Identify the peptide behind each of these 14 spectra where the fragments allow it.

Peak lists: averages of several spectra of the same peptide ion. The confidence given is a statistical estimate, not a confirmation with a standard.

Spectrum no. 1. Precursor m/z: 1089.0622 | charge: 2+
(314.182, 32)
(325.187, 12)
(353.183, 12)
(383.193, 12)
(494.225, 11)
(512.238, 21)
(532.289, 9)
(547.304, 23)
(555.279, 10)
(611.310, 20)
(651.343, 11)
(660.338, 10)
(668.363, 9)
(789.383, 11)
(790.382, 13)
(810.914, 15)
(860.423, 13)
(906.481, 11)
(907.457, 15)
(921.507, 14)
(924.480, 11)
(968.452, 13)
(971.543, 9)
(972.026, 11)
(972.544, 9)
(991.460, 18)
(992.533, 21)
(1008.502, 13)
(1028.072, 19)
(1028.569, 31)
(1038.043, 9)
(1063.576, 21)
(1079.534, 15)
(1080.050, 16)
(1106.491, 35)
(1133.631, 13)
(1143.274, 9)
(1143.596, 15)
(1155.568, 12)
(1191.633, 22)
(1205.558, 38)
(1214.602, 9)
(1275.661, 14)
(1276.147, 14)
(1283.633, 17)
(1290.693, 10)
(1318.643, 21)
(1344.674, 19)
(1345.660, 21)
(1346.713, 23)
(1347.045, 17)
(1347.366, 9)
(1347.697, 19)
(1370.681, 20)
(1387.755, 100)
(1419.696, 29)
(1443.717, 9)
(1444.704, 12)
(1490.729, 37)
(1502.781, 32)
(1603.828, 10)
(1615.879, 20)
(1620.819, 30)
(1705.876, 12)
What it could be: {"GTQFQLDPVQAAFNIGAMIR": "highly likely, 90%"}
Modified residues: none | Calculated mass: 2176.1099 Da | Organism: Escherichia coli | Order not fixed by the main ion series: G1-Q5, F13-I15, G16-R20
Assigned peaks:
y(5): 547.304
y(8): 921.507
y(9): 992.533
y(10): 1063.576
y(10)++: 532.289
y(11): 1191.633
y(12): 1290.693
y(13): 1387.755
y(14): 1502.781
y(15): 1615.879
b(7): 790.382
prec-H2O++: 1080.050
int PVQ: 325.187

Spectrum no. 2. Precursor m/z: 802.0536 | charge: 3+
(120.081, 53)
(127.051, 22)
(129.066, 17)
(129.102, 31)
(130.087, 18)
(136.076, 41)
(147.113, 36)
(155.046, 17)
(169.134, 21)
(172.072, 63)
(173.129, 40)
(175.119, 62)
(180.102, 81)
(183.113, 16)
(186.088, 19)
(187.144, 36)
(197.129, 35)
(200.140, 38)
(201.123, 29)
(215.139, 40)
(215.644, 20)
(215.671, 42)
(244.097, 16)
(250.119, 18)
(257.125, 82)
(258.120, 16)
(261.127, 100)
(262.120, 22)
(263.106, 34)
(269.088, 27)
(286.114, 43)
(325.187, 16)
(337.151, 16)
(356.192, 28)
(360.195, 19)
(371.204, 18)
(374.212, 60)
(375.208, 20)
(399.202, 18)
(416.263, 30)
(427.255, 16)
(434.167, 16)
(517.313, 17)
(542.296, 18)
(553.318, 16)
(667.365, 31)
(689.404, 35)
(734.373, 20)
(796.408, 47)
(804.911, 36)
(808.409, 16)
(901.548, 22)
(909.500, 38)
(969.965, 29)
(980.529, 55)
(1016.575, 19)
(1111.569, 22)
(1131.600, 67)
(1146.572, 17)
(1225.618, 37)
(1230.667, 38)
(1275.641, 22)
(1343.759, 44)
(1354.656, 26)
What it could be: {"GNNLNYNFLENMALENHGLAR": "almost certain, 99%"}
Modified residues: none | Calculated mass: 2403.1390 Da | Order not fixed by the main ion series: G1-N2, N5-F8, G18-A20
Assigned peaks:
y(1): 175.119
y(4): 416.263
y(5): 553.318
y(6): 667.365
y(7): 796.408
y(8): 909.500
y(9): 980.529
y(10): 1111.569
y(11): 1225.618
y(12): 1354.656
y(13)++: 734.373
b(2): 172.072
b(3): 286.114
b(4): 399.202
b(2)-NH3: 155.046
b(3)-NH3: 269.088
a(3): 258.120
a(4): 371.204
int NFL: 375.208
imm F: 120.081
imm Y: 136.076

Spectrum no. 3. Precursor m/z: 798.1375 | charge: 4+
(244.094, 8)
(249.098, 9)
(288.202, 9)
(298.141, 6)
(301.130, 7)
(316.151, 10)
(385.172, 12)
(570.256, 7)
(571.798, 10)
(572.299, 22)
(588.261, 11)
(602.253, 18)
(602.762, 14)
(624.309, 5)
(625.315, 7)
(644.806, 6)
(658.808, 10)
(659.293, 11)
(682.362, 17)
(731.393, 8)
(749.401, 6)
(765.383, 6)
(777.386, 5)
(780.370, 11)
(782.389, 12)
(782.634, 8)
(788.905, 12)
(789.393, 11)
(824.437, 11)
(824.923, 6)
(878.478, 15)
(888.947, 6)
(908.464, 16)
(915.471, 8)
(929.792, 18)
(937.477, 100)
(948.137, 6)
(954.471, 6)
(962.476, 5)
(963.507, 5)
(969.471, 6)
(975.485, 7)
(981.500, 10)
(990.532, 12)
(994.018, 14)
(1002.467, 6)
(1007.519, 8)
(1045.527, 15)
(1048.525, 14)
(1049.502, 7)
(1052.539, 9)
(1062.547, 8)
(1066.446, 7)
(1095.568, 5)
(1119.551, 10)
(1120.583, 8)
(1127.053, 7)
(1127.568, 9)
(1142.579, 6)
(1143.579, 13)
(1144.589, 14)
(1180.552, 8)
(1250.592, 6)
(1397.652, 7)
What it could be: {"HQHPGM(ox)SFGAHLPENITAEFVRDEVAAGR": "highly likely, 90%"}
Modified residues: oxidation on M6 | Calculated mass: 3188.5210 Da | Organism: Escherichia coli | Order not fixed by the main ion series: H1-Q2, P4-A10, N15-T17, A18-E19, F20-R29
Assigned peaks:
y(10): 1119.551
y(15)++: 824.437
y(16)++: 888.947
y(17)++: 937.477
y(17)+++: 625.315
y(18)++: 994.018
y(19)++: 1062.547
y(26)+++: 929.792
y(27)+++: 975.485
b(10): 1066.446
b(11)++: 602.253
b(12)++: 658.808
b(17)+++: 624.309
b(2)-NH3: 249.098
b(3)-H2O: 385.172
b(10)-CH4SO: 1002.467
b(18)-H2O++: 962.476
b(11)++ 13C: 602.762

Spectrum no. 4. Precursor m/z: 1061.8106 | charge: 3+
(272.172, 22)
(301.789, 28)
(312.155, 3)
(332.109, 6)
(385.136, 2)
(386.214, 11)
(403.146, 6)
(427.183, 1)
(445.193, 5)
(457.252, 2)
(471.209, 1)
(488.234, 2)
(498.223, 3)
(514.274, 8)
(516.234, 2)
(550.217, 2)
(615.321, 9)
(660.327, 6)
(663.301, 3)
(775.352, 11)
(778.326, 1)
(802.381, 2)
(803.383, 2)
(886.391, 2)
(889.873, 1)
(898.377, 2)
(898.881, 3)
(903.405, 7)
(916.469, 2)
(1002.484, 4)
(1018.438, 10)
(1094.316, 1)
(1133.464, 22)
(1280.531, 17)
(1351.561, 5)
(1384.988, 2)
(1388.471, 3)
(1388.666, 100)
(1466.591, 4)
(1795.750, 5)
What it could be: {"GVQEADFLAN(deam)VDKLSEDAFDDQC(cam)TGANPR": "highly likely, 90%"}
Modified residues: deamidation on N10 and carbamidomethylation on C23 | Calculated mass: 3182.4099 Da | Organism: Escherichia coli | Order not fixed by the main ion series: G1-K13, L14-E16, P28-R29
Assigned peaks:
y(2): 272.172
y(3): 386.214
y(4): 457.252
y(5): 514.274
y(6): 615.321
y(7): 775.352
y(8): 903.405
y(9): 1018.438
y(10): 1133.464
y(11): 1280.531
y(12): 1351.561
y(13): 1466.591
y(16): 1795.750
y(16)++: 898.377
b(13): 1388.666
y(8)-NH3: 886.391
y(16)-NH3++: 889.873
int SED: 332.109
int SEDA: 403.146
int LSED: 445.193
y(16)++ 13C: 898.881

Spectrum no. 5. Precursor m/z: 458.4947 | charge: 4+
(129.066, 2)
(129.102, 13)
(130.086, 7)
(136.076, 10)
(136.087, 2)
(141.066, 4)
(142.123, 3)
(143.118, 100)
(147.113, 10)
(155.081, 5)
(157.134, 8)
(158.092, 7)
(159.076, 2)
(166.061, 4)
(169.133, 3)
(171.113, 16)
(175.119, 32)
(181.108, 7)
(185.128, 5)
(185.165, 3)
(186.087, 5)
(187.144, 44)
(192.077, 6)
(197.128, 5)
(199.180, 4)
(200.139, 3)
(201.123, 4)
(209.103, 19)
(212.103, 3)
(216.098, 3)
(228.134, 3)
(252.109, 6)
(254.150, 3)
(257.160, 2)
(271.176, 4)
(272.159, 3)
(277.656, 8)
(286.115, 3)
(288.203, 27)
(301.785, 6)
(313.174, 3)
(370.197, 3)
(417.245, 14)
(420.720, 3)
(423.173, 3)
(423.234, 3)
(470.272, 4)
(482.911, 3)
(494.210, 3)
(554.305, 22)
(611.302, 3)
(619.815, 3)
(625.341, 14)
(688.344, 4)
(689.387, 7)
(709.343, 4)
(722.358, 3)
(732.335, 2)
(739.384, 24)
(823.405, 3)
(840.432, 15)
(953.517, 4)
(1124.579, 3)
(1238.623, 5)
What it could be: {"GITLAHNGNLTNAHELR": "almost certain, 99%"}
Modified residues: none | Calculated mass: 1829.9496 Da | Organism: Escherichia coli | Order not fixed by the main ion series: G1-I2, G8-N9
Assigned peaks:
y(1): 175.119
y(2): 288.203
y(3): 417.245
y(4): 554.305
y(4)++: 277.656
y(5): 625.341
y(5)++: 313.174
y(6): 739.384
y(6)++: 370.197
y(7): 840.432
y(7)++: 420.720
y(8): 953.517
y(10): 1124.579
y(11): 1238.623
y(11)++: 619.815
y(12)++: 688.344
y(13)+++: 482.911
b(2): 171.113
b(3): 272.159
y(1)-NH3: 158.092
y(2)-NH3: 271.176
y(6)-NH3: 722.358
y(7)-NH3: 823.405
y(11)-NH3++: 611.302
b(3)-H2O: 254.150
a(2): 143.118
int LA-CO: 157.134
int AH-CO: 181.108
int LA: 185.128
int NA: 186.087
int NL-CO: 200.139
int AH: 209.103
int TN: 216.098
int NL: 228.134
int HN: 252.109
int NGN: 286.115
int HNGN: 423.173
int TLAH: 423.234

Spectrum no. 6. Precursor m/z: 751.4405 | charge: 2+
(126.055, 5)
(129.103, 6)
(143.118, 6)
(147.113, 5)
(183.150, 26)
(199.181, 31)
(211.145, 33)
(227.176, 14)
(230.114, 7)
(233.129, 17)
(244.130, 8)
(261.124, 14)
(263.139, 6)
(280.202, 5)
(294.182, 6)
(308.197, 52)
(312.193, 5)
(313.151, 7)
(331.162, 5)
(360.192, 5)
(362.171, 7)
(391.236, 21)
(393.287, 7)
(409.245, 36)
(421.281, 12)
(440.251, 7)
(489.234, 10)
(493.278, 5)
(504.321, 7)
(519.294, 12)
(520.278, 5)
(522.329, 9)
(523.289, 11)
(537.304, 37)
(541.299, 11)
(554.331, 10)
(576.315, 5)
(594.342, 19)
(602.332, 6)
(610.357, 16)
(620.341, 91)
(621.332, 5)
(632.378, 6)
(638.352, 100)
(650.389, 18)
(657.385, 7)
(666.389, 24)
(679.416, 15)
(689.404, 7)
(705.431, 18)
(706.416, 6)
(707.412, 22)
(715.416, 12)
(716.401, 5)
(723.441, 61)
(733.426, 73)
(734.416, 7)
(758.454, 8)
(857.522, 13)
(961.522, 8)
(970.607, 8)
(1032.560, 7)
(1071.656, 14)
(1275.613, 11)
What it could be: {"GLPYTIVNQALGKK": "highly likely, 90%"}
Modified residues: none | Calculated mass: 1500.8664 Da | Order not fixed by the main ion series: G1-L2, P3-Y4, N8-K13
Assigned peaks:
y(1): 147.113
y(7): 758.454
y(8): 857.522
y(9): 970.607
y(10): 1071.656
y(12)++: 666.389
y(1)-H2O: 129.103
y(12)-H2O++: 657.385
a(2): 143.118

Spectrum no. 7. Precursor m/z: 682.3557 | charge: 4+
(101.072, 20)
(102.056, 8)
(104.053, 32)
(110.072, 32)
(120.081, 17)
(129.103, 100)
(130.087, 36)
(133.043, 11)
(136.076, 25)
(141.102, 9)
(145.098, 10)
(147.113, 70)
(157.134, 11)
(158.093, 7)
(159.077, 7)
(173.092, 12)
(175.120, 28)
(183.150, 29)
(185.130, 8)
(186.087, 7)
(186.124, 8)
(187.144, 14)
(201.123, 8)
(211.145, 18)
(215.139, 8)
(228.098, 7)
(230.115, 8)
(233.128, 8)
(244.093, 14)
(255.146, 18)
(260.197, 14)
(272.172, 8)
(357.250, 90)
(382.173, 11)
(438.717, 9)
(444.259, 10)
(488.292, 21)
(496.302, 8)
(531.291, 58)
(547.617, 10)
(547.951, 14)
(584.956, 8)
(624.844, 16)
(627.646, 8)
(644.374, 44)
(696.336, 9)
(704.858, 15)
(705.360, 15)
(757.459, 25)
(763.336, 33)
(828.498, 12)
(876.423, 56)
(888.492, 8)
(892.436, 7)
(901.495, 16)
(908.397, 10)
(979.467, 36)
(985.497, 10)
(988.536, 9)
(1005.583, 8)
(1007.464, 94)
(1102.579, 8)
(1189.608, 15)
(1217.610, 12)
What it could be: {"GTKDQIFN(deam)NPRHPYTQALLSATPR": "about even, 55%", "GTKDQIFNN(deam)PRHPYTQALLSATPR": "less likely, 30%"}
The doubt is over which residue is modified.
Organism: Escherichia coli
Assigned peaks, taking the likeliest candidate:
y(1): 175.120
y(2): 272.172
y(4): 444.259
y(5): 531.291
y(6): 644.374
y(7): 757.459
y(8): 828.498
b(2): 159.077
y(1)-NH3: 158.093
y(2)-NH3: 255.146
imm Q: 101.072
imm H: 110.072
imm F: 120.081
imm Y: 136.076

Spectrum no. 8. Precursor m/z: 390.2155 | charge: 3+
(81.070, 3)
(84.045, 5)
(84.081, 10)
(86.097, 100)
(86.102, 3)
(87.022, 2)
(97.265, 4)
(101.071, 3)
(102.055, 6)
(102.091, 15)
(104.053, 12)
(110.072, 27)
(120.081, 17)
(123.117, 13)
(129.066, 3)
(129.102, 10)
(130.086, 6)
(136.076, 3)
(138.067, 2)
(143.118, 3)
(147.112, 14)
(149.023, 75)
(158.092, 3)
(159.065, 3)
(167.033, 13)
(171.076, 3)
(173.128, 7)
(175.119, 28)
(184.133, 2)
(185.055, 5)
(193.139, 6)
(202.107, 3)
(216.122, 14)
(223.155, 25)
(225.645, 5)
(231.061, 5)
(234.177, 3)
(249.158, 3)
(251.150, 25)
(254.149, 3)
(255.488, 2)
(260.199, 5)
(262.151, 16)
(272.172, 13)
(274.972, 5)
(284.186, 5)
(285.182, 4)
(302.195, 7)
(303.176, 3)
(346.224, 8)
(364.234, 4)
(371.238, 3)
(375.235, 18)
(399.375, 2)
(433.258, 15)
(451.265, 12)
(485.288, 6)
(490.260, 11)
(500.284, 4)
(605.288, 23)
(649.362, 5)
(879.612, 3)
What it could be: {"HIISIN(deam)DLSR": "almost certain, 99%"}
Modified residues: deamidation on N6 | Calculated mass: 1167.6248 Da | Organism: Escherichia coli | Order not fixed by the main ion series: H1-I2
Assigned peaks:
y(1): 175.119
y(2): 262.151
y(3): 375.235
y(4): 490.260
y(5): 605.288
b(2): 251.150
b(3): 364.234
b(4): 451.265
y(1)-NH3: 158.092
b(3)-H2O: 346.224
b(4)-H2O: 433.258
a(2): 223.155
int N(deam)D: 231.061
imm L/I: 86.097
imm H: 110.072

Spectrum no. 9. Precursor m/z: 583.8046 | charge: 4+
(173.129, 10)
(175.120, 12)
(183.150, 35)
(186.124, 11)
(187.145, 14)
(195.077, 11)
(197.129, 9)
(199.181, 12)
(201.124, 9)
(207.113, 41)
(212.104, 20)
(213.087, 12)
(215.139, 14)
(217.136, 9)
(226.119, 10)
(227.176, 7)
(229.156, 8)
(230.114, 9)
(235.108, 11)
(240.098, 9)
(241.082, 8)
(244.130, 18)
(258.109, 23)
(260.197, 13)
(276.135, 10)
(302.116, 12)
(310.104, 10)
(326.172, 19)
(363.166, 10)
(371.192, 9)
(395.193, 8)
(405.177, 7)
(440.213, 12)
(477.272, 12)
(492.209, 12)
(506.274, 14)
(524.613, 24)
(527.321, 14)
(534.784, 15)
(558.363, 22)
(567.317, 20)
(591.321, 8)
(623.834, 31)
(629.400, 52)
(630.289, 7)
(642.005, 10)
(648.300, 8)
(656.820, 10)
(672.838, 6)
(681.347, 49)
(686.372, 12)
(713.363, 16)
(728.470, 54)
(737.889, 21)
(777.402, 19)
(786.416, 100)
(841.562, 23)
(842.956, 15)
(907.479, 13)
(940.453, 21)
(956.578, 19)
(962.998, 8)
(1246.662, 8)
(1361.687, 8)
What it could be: {"GVSFQELPIDGNAAKREEMIK": "highly likely, 90%"}
Modified residues: none | Calculated mass: 2331.1893 Da | Organism: Escherichia coli | Order not fixed by the main ion series: G1-S3, F4-Q5, G11-M19, I20-K21
Assigned peaks:
y(2): 260.197
y(11): 1246.662
y(11)++: 623.834
y(12): 1361.687
y(12)++: 681.347
y(13)++: 737.889
y(14)++: 786.416
y(14)+++: 524.613
y(15)++: 842.956
y(16)++: 907.479
b(3): 244.130
b(6): 648.300
y(12)-NH3++: 672.838
b(3)-H2O: 226.119
b(6)-H2O: 630.289
int PID: 326.172
int SFQ: 363.166
int QEL: 371.192
int FQE: 405.177
int SFQE: 492.209

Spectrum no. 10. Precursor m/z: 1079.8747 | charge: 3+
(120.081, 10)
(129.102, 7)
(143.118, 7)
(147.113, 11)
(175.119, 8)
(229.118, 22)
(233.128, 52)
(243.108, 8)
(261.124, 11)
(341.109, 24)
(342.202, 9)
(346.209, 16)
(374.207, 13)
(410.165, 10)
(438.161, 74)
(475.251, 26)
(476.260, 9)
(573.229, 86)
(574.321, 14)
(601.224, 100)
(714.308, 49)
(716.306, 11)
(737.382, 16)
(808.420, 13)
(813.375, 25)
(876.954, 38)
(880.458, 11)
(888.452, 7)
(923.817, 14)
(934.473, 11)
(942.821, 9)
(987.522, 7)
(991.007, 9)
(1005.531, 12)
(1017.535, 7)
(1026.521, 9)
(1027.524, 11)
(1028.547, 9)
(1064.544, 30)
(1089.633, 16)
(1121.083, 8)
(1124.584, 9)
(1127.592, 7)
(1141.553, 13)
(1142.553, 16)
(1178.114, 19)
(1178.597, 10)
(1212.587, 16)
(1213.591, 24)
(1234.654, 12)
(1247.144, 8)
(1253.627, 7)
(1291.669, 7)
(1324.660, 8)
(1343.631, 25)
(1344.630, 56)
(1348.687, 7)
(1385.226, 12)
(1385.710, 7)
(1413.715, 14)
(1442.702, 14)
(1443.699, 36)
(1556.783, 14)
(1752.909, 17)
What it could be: {"GIN(deam)QQDAQQMIIYAFAAELTEALRDEGLK": "about even, 60%", "another sequence or form": "about even, 40%"}
Assigned peaks:
y(1): 147.113
y(18)++: 1005.531
y(20)++: 1127.592
y(24)++: 1348.687
y(1)-H2O: 129.102
y(22)-NH3++: 1247.144
b(12)-NH3: 1324.660
a(2): 143.118
imm F: 120.081

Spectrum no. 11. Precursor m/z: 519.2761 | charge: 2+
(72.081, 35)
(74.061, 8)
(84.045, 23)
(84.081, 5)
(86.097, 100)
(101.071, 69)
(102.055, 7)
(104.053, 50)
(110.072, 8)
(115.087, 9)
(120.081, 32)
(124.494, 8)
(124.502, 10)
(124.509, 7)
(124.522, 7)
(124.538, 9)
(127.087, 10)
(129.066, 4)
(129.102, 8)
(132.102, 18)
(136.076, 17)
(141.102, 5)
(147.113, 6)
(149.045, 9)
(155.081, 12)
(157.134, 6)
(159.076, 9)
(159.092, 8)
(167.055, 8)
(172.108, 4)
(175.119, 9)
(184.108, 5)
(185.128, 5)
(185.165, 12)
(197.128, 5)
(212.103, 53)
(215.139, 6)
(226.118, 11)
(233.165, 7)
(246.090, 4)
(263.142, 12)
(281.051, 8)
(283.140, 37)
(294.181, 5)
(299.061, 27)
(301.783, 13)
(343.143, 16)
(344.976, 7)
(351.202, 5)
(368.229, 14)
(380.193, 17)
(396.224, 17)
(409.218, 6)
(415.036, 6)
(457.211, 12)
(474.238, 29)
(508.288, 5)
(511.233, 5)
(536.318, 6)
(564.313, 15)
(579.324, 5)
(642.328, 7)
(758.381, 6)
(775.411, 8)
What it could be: {"GPQLPAPNML": "almost certain, 99%"}
Modified residues: none | Calculated mass: 1036.5376 Da | Organism: Escherichia coli | Order not fixed by the main ion series: G1-P2, P5-A6, P7-N8
Assigned peaks:
y(1): 132.102
y(2): 263.142
y(4): 474.238
y(6): 642.328
b(2): 155.081
b(3): 283.140
b(4): 396.224
b(6): 564.313
b(8): 775.411
y(4)-NH3: 457.211
b(8)-NH3: 758.381
a(2): 127.087
a(4): 368.229
a(6): 536.318
int PNM: 343.143
int PAPN: 380.193
int PAPNM: 511.233
imm Q-NH3: 84.045
imm L/I: 86.097
imm Q: 101.071
imm M: 104.053

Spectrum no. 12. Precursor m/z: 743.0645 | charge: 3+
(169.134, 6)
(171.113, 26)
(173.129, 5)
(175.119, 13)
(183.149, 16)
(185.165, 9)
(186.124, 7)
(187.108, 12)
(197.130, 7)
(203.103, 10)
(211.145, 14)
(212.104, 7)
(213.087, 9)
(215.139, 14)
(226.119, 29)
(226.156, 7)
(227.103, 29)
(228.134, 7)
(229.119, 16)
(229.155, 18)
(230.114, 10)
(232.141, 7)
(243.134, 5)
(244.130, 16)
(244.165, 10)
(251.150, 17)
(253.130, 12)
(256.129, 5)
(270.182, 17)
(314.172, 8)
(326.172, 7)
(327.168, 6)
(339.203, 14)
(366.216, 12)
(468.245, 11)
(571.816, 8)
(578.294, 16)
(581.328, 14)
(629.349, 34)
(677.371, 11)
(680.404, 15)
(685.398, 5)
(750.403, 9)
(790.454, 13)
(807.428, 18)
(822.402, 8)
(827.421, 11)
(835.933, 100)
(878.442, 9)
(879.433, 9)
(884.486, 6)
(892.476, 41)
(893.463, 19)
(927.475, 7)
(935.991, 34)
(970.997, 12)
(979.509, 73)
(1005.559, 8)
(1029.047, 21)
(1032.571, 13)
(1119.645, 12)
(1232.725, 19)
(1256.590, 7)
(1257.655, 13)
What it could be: {"GIVSSIGNNQQEVLASLREGR": "almost certain, 99%"}
Modified residues: none | Calculated mass: 2226.1717 Da | Organism: Escherichia coli | Order not fixed by the main ion series: G1-I2, N9-Q10, Q11-E19
Assigned peaks:
y(1): 175.119
y(2): 232.141
y(11)++: 629.349
y(13)++: 750.403
y(14)++: 807.428
y(15)++: 835.933
y(16)++: 892.476
y(17)++: 935.991
y(18)++: 979.509
y(19)++: 1029.047
b(2): 171.113
b(3): 270.182
y(15)-NH3++: 827.421
y(17)-NH3++: 927.475
y(18)-NH3++: 970.997
b(4)-H2O: 339.203
int VS: 187.108
int EV: 229.119

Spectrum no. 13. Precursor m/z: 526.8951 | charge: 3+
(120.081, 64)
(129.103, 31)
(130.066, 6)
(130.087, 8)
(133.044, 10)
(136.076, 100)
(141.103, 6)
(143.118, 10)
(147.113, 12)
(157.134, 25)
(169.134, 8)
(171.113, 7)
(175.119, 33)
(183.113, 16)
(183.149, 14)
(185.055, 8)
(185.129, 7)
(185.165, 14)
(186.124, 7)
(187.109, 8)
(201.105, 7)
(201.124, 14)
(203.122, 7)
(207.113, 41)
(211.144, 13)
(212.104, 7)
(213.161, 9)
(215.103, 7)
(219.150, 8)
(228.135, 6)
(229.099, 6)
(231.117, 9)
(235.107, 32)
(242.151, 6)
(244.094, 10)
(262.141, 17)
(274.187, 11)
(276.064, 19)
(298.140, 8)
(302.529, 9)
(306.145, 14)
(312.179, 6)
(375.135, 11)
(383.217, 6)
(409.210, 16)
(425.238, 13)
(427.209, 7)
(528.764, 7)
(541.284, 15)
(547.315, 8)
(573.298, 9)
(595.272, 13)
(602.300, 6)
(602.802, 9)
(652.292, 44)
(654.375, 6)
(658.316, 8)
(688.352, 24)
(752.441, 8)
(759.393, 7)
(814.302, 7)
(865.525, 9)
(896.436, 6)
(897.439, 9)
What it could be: {"GPNWEDDLGGEFDK": "highly likely, 90%"}
Modified residues: none | Calculated mass: 1577.6634 Da | Organism: Escherichia coli | Order not fixed by the main ion series: G1-D7, G10-E11
Assigned peaks:
y(1): 147.113
y(2): 262.141
y(3): 409.210
y(5): 595.272
y(5)++: 298.140
y(6): 652.292
b(7): 814.302
y(1)-H2O: 129.103
y(1)-NH3: 130.087
int LGG: 228.135
int GGE: 244.094
imm F: 120.081

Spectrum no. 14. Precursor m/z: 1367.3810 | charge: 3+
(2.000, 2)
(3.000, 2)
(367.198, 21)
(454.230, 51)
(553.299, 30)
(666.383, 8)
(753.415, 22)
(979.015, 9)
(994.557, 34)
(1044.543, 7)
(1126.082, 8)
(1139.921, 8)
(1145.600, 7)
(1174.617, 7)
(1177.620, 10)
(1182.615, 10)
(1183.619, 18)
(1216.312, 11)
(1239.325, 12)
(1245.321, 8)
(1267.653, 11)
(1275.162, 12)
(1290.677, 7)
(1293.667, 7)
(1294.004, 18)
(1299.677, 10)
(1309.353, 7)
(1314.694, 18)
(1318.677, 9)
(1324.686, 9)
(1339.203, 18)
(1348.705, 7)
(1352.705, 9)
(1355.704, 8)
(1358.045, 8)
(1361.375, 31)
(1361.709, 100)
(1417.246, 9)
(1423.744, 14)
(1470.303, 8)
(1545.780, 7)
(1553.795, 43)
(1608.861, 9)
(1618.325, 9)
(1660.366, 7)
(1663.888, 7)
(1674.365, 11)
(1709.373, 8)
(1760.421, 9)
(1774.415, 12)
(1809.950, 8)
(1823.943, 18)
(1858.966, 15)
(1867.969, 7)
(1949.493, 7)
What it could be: {"GLPADIVLSAQDSDVIKTYVALGLGIGLVAEQSSGEQEEK": "about even, 55%", "another sequence or form": "about even, 45%"}
Assigned peaks:
y(27)++: 1417.246
b(5): 454.230
b(7): 666.383
b(13): 1267.653
y(33)-NH3++: 1709.373
prec-H2O+++: 1361.375
prec-NH3+++: 1361.709

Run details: Sampled organism(s): Escherichia coli. Fragmentation used: HCD.